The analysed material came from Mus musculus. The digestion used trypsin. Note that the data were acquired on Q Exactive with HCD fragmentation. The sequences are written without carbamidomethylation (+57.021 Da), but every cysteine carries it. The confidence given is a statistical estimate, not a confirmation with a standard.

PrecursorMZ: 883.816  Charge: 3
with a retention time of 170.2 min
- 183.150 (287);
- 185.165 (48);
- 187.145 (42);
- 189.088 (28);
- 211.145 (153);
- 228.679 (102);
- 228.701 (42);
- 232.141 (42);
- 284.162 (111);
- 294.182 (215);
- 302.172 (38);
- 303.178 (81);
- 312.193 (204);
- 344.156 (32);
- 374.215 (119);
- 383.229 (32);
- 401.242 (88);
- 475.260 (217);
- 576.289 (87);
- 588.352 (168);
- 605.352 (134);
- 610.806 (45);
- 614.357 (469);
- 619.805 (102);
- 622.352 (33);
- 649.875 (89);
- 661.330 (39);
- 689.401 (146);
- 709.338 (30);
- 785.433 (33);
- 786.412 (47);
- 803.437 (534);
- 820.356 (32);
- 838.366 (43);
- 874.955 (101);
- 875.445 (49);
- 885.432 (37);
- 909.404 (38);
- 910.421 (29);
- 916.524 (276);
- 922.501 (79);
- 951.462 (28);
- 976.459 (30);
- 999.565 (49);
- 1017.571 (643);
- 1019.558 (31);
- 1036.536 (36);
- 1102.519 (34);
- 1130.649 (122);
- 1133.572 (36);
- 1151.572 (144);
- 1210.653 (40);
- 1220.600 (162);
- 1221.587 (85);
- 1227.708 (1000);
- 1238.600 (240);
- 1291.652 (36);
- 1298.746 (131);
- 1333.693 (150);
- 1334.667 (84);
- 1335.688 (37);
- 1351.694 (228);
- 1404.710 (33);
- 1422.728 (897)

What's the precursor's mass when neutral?
Result 2648.426 Da; calc: (m/z − 1.00728) × 3.

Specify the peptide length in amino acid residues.
Residues: 26.

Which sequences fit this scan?
STLVIAEHANDSLAPITLNTITAAGR
Conf.: near certain, 99%

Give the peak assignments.
y(2)	232.141
y(3)	303.178
y(4)	374.215
y(5)	475.260
y(6)	588.352
y(7)	689.401
y(8)	803.437
y(9)	916.524
y(10)	1017.571
y(11)	1130.649
y(12)	1227.708
y(12)++	614.357
y(13)	1298.746
y(13)++	649.875
b(2)	189.088
b(3)	302.172
b(4)	401.242
b(9)	922.501
b(10)	1036.536
b(11)	1151.572
b(11)++	576.289
b(12)	1238.600
b(12)++	619.805
b(13)	1351.694
b(14)	1422.728
y(8)-H2O	785.433
y(8)-NH3	786.412
y(10)-H2O	999.565
y(12)-H2O++	605.352
b(3)-H2O	284.162
b(4)-H2O	383.229
b(11)-H2O	1133.572
b(12)-H2O	1220.600
b(12)-NH3	1221.587
b(12)-H2O++	610.806
b(13)-NH3	1334.667
b(14)-H2O	1404.710
internal-PI-CO	183.150
internal-PI	211.145
internal-PIT-H2O	294.182
internal-PIT	312.193

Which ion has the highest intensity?
m/z 1227.708 is assigned as y(12), that is, the last 12 residues (PITLNTITAAGR), charge 1+.

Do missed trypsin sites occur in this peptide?
Zero.

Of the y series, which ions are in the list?
y2, y3, y4, y5, y6, y7, y8, y9, y10, y11, y12 and y13.

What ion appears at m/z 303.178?
m/z 303.178 is assigned as y(3), that is, the last 3 residues (AGR), charge 1+.